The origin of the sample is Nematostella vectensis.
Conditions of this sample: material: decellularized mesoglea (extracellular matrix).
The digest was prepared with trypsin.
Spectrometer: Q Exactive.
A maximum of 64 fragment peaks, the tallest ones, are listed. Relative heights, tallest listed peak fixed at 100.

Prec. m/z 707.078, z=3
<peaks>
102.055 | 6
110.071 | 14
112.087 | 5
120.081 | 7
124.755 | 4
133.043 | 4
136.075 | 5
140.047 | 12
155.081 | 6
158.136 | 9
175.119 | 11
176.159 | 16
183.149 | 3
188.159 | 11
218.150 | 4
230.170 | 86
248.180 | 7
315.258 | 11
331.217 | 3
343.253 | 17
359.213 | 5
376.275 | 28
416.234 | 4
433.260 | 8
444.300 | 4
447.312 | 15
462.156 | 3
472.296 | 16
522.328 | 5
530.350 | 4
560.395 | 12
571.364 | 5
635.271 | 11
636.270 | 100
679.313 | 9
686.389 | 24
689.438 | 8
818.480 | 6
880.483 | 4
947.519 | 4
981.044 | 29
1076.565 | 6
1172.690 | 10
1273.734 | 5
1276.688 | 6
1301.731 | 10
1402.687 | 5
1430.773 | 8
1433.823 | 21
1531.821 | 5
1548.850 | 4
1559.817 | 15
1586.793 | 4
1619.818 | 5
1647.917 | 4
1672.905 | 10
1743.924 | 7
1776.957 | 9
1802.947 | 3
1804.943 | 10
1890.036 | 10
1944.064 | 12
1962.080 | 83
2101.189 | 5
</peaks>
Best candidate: (tmt)-IEVDK(tmt)EEEELAK(tmt) [0.99]
Chemical formula: C85[13C]12H162N17[15N]3O31
Monoisotopic mass: 2118.2029 Da
Share of listed intensity explained: 45%
Cleavages seen: 11 of 11
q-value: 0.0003
Protein match: Malate dehydrogenase, cytoplasmic (NEMVEDRAFT_v1g90973, A7RRY2)
Observed mass: 2118.212 Da
Order not fixed by the main ion series: none
Fragment annotation:
- y1, 376.275
- y2, 447.312
- y3, 560.395
- y4, 689.438
- y5, 818.480
- y6, 947.519
- y7, 1076.565
- y8, 1433.823
- y9, 1548.850
- y10, 1647.917
- y11, 1776.957
- b1, 343.253
- b2, 472.296
- b3, 571.364
- b4, 686.389
- b5++, 522.328
- b6, 1172.690
- b7, 1301.731
- b8, 1430.773
- b9, 1559.817
- b10, 1672.905
- b11, 1743.924
- y9-NH3, 1531.821
- a1, 315.258
- a2, 444.300
- a7, 1273.734
- immonium E, 102.055
- tag ion, 230.170